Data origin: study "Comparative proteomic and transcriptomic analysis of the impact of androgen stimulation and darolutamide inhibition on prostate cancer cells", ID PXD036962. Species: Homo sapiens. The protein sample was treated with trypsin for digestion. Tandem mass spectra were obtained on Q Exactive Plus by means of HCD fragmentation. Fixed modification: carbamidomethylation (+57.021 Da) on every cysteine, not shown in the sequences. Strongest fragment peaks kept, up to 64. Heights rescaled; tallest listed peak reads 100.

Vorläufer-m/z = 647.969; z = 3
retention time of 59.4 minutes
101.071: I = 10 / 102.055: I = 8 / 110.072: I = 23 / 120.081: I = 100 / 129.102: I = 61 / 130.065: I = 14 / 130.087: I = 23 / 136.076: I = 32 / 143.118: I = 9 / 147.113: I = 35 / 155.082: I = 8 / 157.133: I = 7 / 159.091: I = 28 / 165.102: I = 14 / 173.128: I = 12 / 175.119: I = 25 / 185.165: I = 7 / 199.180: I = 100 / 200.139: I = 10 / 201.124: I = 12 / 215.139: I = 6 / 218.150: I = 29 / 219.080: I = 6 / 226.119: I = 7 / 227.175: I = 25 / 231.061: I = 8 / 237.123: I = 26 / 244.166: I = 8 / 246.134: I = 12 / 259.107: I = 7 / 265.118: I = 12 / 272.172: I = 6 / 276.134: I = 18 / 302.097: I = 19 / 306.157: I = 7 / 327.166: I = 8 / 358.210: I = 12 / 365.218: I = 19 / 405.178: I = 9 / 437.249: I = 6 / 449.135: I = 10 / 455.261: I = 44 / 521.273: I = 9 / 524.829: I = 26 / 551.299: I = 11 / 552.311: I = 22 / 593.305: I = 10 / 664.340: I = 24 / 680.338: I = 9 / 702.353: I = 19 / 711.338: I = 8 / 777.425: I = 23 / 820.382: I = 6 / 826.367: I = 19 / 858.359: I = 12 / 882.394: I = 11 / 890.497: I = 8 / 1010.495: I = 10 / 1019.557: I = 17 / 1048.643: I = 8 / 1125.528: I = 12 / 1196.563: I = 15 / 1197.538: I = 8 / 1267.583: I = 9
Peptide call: LLDDAM[Oxidation]AADKSDEWFAK
Assignment confidence: 99%
Modifications: oxidation on M6
Monoisotopic mass: 1940.8826 Da
Bond coverage: 11 of 16
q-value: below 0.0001
Organism: Homo sapiens
Fragment annotation: imm E = 102.055 | imm F = 120.081 | y1-H2O = 129.102 | y1-NH3 = 130.087 | y1 = 147.113 | imm W = 159.091 | a2 = 199.180 | y2-H2O = 200.139 | y2-NH3 = 201.124 | y2 = 218.150 | AM[Oxidation] internal = 219.080 | b2 = 227.175 | DD internal = 231.061 | DDA internal = 302.097 | y3 = 365.218 | DDAM[Oxidation] internal = 449.135 | y4 = 551.299 | y5 = 680.338 | y15-CH4SO++ = 826.367 | y15++ = 858.359 | y7 = 882.394 | y8 = 1010.495 | y9 = 1125.528 | y10 = 1196.563 | y11 = 1267.583